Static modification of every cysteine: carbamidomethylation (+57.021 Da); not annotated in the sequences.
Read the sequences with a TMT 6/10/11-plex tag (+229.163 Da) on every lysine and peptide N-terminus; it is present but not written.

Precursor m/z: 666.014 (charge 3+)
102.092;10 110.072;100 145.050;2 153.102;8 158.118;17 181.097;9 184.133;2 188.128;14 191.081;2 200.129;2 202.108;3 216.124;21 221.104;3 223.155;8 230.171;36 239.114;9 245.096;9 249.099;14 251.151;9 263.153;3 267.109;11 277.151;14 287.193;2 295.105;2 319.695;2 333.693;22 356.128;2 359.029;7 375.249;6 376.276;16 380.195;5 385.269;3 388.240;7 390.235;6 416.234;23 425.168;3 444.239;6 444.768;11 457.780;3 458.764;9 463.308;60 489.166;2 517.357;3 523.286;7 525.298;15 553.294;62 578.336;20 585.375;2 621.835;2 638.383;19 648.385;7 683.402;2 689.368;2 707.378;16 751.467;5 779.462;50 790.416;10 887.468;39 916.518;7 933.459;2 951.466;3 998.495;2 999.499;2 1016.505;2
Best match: GEHLLHEPM(+15.99)EDSK
Conf.: 99%
Modified residues: oxidation on M9
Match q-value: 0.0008
Protein: Utrophin (Utrn, E9Q6R7)
Residues: 1816-1828
Taxon: Mus musculus
Peak labels: [(110.072, "immonium H"), (223.155, "y2-H2O++"), (230.171, "whole tag"), (239.114, "internal EH-CO"), (245.096, "internal PM(+15.99)"), (249.099, "internal EH-H2O"), (251.151, "internal HL"), (267.109, "internal EH"), (277.151, "b3++"), (287.193, "b1"), (333.693, "b4++"), (376.276, "y1"), (380.195, "internal EHL"), (388.240, "a2"), (390.235, "b5++"), (416.234, "b2"), (458.764, "b6++"), (463.308, "y2"), (489.166, "internal PM(+15.99)ED"), (523.286, "b7++"), (525.298, "a3"), (553.294, "b3"), (578.336, "y3"), (689.368, "y4-H2O"), (707.378, "y4"), (751.467, "a5"), (779.462, "b5"), (790.416, "y5-CH4SO"), (887.468, "y6-CH4SO"), (916.518, "b6"), (933.459, "y6-H2O"), (951.466, "y6"), (1016.505, "y7-CH4SO")]

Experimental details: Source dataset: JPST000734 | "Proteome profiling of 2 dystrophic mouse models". The specimen is from Mus musculus. Sample details: strain: C57BL/6 background; material: tibialis anterior muscle; health: mixed: healthy and Duchenne muscular dystrophy models; time: 16 weeks of age; multiplexed genotypes: wild type, mdx, mdx52 (3 mice each); fraction: IEF fraction 71. The peptides result from digestion with trypsin. Instrument: Q Exactive (fragmentation by HCD).